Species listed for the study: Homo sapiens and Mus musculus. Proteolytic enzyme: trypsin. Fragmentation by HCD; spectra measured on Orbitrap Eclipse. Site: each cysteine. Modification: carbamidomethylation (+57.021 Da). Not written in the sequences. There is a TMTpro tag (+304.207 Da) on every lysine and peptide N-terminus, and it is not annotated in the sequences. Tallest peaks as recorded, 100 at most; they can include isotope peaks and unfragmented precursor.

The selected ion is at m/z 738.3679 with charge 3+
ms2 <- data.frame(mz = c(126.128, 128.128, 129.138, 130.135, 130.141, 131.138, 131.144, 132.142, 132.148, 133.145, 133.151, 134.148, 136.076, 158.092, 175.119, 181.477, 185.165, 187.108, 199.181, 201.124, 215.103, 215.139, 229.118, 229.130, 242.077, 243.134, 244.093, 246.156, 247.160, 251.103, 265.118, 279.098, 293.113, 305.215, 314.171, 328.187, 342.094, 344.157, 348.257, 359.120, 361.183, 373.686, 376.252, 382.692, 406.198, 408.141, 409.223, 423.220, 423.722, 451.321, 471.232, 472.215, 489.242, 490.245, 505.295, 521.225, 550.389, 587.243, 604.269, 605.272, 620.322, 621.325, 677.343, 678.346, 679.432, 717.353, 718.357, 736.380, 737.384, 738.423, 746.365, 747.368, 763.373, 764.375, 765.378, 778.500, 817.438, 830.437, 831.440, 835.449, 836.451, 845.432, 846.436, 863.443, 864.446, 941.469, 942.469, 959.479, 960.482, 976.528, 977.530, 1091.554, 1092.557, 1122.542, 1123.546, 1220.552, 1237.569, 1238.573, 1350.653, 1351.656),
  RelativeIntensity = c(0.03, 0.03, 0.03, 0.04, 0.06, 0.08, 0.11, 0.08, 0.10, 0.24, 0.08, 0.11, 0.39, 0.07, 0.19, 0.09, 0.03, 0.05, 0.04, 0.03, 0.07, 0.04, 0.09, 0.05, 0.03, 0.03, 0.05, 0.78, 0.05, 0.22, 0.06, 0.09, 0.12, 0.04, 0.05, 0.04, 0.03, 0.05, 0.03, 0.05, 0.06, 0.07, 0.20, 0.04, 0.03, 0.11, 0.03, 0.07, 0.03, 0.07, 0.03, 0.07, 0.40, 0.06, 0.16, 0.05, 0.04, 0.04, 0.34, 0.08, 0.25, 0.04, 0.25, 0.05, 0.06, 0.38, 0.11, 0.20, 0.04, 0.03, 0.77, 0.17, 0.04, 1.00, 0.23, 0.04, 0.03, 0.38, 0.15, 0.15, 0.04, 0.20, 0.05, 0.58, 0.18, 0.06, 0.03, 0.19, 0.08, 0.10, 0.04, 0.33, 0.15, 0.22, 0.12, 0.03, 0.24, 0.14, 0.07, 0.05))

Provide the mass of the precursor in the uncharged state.
2212.082 Da, obtained as 3 × (m/z − 1.00728).

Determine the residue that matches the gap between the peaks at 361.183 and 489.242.
Gap: 128.059 | Match: glutamine (Q) | Residue mass: 128.059

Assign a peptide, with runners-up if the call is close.
AEDGSVIDYELIDQDAR (confidence 0.99)

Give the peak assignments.
175.119 y1; 246.156 y2; 361.183 y3; 489.242 y4; 604.269 y5; 717.353 y6; 830.437 y7; 959.479 y8; 1122.542 y9; 1237.569 y10; 1350.653 y11; 376.252 b1; 505.295 b2; 620.322 b3; 677.343 b4; 764.375 b5; 863.443 b6; 976.528 b7; 1091.554 b8; 158.092 y1-NH3; 229.130 y2-NH3; 344.157 y3-NH3; 471.232 y4-H2O; 472.215 y4-NH3; 587.243 y5-NH3; 941.469 y8-H2O; 1220.552 y10-NH3; 746.365 b5-H2O; 845.432 b6-H2O; 348.257 a1; 736.380 a5; 835.449 a6; 187.108 int(SV); 201.124 int(ID-CO); 215.139 int(EL-CO); 229.118 int(ID); 243.134 int(EL); 244.093 int(DQ); 251.103 int(DY-CO); 265.118 int(YE-CO); 279.098 int(DY); 293.113 int(YE); 328.187 int(VID); 359.120 int(DQD); 406.198 int(YEL); 408.141 int(DYE); 521.225 int(IDYE); 136.076 Y immonium; 305.215 intact tag; 126.128 reporter; 128.128 reporter; 129.138 reporter; 130.135 reporter; 130.141 reporter; 131.138 reporter; 131.144 reporter; 132.142 reporter; 132.148 reporter; 133.145 reporter; 133.151 reporter; 134.148 reporter; 247.160 y2 13C; 490.245 y4 13C; 605.272 y5 13C; 621.325 b3 13C; 678.346 b4 13C; 718.357 y6 13C; 737.384 a5 13C; 747.368 b5-H2O 13C; 765.378 b5 13C; 831.440 y7 13C; 836.451 a6 13C; 846.436 b6-H2O 13C; 864.446 b6 13C; 942.469 y8-H2O 13C; 960.482 y8 13C; 977.530 b7 13C; 1092.557 b8 13C; 1123.546 y9 13C; 1238.573 y10 13C; 1351.656 y11 13C